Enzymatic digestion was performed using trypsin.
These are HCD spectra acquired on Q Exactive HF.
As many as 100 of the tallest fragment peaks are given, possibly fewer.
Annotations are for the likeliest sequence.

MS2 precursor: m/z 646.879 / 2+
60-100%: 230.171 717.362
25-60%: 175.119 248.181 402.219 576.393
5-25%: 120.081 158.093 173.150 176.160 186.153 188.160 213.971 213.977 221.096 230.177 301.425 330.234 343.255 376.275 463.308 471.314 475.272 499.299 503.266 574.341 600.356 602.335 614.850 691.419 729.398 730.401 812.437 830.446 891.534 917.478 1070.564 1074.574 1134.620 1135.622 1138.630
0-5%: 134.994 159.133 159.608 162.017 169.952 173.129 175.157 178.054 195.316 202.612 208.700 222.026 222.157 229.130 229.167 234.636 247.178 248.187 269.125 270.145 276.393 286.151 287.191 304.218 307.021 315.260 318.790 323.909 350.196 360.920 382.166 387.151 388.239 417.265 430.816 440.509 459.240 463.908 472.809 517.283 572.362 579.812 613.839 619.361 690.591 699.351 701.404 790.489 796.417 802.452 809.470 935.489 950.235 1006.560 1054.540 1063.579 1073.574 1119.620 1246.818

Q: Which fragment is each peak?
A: [(376.275, "y1+"), (463.308, "y2+"), (576.393, "y3+"), (691.419, "y4+"), (790.489, "y5+"), (891.534, "y6+"), (1006.560, "y7+"), (287.191, "b1+"), (402.219, "b2+"), (503.266, "b3+"), (602.335, "b4+"), (717.362, "b5+"), (830.446, "b6+"), (917.478, "b7+"), (699.351, "b5-H2O+"), (812.437, "b6-H2O+"), (475.272, "a3+"), (574.341, "a4+"), (802.452, "a6+"), (230.171, "whole tag")]

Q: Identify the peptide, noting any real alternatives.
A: {"(tmt)-GDTVDLSK(tmt)": "secure"}

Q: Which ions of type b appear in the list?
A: b1, b2, b3, b4, b5, b6 and b7.

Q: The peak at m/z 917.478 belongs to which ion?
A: Peak m/z 917.478 -> b7+: the first 7 residues (GDTVDLS), charge 1+.

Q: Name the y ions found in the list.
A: y1, y2, y3, y4, y5, y6 and y7.